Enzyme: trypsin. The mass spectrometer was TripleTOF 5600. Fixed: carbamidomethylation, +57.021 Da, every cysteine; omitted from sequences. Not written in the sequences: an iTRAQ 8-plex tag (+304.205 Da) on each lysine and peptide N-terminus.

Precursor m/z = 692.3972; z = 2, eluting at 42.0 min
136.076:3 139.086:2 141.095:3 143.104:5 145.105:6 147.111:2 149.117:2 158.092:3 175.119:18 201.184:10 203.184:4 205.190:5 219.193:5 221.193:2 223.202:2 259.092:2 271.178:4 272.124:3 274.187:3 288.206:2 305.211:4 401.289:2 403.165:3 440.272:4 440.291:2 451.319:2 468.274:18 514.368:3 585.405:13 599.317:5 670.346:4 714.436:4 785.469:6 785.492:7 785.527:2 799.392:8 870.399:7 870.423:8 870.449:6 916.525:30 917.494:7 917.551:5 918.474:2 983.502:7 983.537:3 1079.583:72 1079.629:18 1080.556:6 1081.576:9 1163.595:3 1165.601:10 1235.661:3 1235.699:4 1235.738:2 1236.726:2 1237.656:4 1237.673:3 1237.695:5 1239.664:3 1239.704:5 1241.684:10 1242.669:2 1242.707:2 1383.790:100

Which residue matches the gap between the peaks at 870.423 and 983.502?
The gap comes to 113.079. The residue that fits is leucine or isoleucine (L/I), residue mass 113.084.

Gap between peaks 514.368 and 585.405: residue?
gap=71.037; residue=alanine (A); residue mass=71.037

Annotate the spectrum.
175.119,y1
288.206,y2
401.289,y3
514.368,y4
585.405,y5
785.492,y7
916.525,y8
468.274,b1
599.317,b2
670.346,b3
799.392,b4
870.423,b5
983.502,b6
158.092,y1-NH3
271.178,y2-NH3
440.272,a1
1383.790,precursor
272.124,int. AEA
403.165,int. MAEA
136.076,Y immonium
305.211,whole tag

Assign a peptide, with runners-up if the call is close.
1. YMAEALLLR: very strong

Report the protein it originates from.
Translocase of outer mitochondrial membrane 70 (TOMM70, A0ABI7X7H0), residues 328 to 336.

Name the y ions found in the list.
y1, y2, y3, y4, y5, y7 and y8.

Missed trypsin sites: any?
None.